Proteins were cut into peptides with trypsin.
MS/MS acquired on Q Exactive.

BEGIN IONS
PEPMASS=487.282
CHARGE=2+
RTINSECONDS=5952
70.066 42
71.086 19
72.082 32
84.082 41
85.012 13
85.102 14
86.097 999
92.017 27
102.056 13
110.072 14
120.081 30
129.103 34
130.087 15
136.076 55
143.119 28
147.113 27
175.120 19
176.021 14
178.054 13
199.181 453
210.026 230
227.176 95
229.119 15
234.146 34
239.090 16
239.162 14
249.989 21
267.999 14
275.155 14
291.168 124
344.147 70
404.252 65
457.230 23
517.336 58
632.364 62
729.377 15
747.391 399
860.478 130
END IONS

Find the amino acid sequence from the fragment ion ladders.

The precursor appears at m/z 487.282 with charge 2+; its neutral mass is 972.549 Da.

The y series is read from the C-terminus and starts from water plus a proton (19.018):
y1 147.113: +128.095 = K
y2 234.146: +87.033 = S
y3 291.168: +57.022 = G
y4 404.252: +113.084 = L/I
y5 517.336: +113.084 = L/I
y6 632.364: +115.028 = D
y7 747.391: +115.027 = D
y8 860.478: +113.087 = L/I
Intact peptide (MH+) less the final y ion: 113.08 = L/I

From a start of one proton (1.007), the b ions read from the N-terminal end:
b2 227.176: +226.169 = perhaps L/I + L/I
b4 457.230: +230.054 = perhaps D + D

Match: LLDDLLGSK, calculated mass 972.549 Da. Caveat: nothing in these steps tells L from I.

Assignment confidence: 99%
Annotated peaks:
84.082	Imm-K-17
86.097	Imm-L/I
129.103	y1-18
130.087	y1-17
147.113	y1
199.181	a2
227.176	b2
229.119	LD internal
234.146	y2
291.168	y3
344.147	LDD internal
404.252	y4
457.230	b4
517.336	y5
632.364	y6
729.377	y7-18
747.391	y7
860.478	y8